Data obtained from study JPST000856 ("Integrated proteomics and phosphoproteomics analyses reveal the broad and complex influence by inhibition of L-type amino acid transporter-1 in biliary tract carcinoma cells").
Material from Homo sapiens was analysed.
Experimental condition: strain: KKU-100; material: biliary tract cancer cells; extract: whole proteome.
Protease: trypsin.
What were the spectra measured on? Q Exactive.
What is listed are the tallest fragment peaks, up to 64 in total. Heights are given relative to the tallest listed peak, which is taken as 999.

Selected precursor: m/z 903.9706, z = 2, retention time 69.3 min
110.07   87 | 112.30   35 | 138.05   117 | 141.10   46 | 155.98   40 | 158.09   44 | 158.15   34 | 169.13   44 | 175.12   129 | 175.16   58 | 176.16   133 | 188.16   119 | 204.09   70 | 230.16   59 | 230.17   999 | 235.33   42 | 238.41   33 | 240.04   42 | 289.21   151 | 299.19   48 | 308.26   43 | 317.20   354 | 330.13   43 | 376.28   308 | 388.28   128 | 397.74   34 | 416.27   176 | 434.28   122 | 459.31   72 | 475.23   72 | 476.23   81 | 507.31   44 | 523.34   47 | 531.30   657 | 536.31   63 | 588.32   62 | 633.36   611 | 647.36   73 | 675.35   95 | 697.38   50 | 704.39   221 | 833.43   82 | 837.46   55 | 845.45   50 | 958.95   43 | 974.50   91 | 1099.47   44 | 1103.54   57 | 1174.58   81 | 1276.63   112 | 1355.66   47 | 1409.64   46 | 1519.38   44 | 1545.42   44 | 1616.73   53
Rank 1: (+229.16)-SVN(+0.98)GSVAEEAPC(+57.02)K(+229.16), 99%
Molecular formula: C70[13C]8H129N17[15N]2O27S
Monoisotopic mass: 1805.9235 Da
Precursor mass error: +1.7 ppm
Explained intensity: 68%
Bonds covered: 11 of 12
From protein: A-kinase anchor protein 17A (AKAP17A, Q02040)
Location: 511-523
Protein's organism: Homo sapiens
Assigned peaks: 230.17 = cleaved tag; 289.21 = a1+; 317.20 = b1+; 330.13 = int AEE; 376.28 = y1+; 388.28 = a2+; 416.27 = b2+; 531.30 = b3+; 536.31 = y2+; 588.32 = b4+; 633.36 = y3+; 647.36 = a5+; 675.35 = b5+; 704.39 = y4+; 833.43 = y5+; 845.45 = b7+; 974.50 = b8+; 1103.54 = b9+; 1174.58 = b10+; 1276.63 = y10+